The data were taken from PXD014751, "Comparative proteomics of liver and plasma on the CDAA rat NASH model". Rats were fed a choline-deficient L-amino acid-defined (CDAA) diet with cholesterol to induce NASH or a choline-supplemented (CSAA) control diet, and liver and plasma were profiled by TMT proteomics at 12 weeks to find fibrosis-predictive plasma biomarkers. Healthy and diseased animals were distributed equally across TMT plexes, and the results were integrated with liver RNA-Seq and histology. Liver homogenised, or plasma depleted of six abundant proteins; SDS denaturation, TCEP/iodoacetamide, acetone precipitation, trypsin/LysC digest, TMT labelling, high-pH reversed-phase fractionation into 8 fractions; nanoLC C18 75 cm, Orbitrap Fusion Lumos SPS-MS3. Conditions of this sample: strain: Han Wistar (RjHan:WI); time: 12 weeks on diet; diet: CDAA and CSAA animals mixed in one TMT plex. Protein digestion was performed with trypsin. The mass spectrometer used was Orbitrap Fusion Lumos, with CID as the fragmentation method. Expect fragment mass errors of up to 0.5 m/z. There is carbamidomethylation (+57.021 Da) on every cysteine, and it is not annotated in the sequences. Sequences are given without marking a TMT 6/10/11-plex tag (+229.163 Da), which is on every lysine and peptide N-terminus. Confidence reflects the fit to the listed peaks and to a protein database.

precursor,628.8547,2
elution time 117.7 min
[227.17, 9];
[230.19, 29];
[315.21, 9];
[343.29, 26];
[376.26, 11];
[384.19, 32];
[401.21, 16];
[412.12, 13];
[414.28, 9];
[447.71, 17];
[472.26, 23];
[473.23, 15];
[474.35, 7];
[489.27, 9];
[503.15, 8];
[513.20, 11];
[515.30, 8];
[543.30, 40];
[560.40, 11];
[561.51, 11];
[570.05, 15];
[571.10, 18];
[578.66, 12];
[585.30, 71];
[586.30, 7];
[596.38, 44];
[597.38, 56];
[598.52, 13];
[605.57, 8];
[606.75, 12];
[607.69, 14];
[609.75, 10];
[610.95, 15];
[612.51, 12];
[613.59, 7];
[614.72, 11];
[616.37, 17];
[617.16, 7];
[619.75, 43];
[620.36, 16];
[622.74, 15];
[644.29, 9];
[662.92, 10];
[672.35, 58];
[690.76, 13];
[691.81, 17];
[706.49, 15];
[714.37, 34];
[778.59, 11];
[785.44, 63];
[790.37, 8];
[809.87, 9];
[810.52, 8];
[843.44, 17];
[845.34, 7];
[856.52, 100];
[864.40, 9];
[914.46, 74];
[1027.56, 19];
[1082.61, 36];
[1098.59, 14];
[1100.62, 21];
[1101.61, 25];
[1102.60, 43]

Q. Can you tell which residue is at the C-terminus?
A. The residue is arginine (R).

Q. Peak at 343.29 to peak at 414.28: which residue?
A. They sit 70.99 apart, and that matches alanine (A) (residue mass 71.04).

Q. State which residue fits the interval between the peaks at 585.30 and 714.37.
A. For a gap of 129.07, the match is glutamate (E), with residue mass 129.04.

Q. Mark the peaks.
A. 856.52: b6, 914.46: y8, 585.30: y5, 785.44: b5, 672.35: b4, 619.75: parent-18(2+), 543.30: b3, 1082.61: b8, 714.37: y6, 384.19: y3-17, 343.29: b1, 472.26: y4, 843.44: y7, 401.21: y3, 414.28: b2, 315.21: a1, 515.30: a3, 586.30: y5+i

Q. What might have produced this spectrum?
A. IAEELAPER [0.99]